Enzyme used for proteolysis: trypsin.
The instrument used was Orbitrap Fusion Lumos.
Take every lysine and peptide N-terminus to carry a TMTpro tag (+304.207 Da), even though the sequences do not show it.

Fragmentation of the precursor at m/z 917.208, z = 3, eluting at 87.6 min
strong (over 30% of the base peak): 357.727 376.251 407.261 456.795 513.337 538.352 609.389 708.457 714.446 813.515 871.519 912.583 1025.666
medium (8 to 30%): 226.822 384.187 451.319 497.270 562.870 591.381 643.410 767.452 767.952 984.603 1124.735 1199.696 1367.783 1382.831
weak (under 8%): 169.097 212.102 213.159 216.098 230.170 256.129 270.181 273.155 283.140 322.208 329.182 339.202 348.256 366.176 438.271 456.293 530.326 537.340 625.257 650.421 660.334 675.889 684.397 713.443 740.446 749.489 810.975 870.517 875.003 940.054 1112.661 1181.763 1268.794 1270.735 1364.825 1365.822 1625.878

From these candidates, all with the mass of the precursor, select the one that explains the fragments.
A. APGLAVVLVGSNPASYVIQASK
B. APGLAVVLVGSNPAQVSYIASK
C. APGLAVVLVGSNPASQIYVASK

Answer: C (APGLAVVLVGSNPASQIYVASK).

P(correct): 0.99
Interpreted peaks: {"y5": 871.519, "b5": 714.446, "y3": 609.389, "b6": 813.515, "y2": 538.352, "b7": 912.583, "b1": 376.251, "y4": 708.457, "b8": 1025.666, "y1": 451.319, "b9": 1124.735, "b4": 643.410, "y10": 1367.783, "internal-PASQ": 384.187, "y6": 984.603, "y3-H2O": 591.381, "b12": 1382.831, "y8": 1199.696, "internal-PASQI": 497.270, "internal-PASQIY": 660.334, "b10": 1181.763, "y7": 1112.661, "internal-PGLAVV": 537.340, "b3": 530.326, "internal-PGLAV": 438.271, "a1": 348.256, "b11": 1268.794, "internal-PAS": 256.129, "y10^2": 684.397, "internal-PA": 169.097, "b12-H2O isotope": 1365.822, "b12-H2O": 1364.825, "internal-SQI": 329.182, "internal-VL": 213.159, "internal-PGLA": 339.202, "y13": 1625.878, "y9": 1270.735, "y10-NH3^2": 675.889, "internal-NP": 212.102, "internal-SQ": 216.098, "internal-AVV": 270.181, "internal-NPA": 283.140}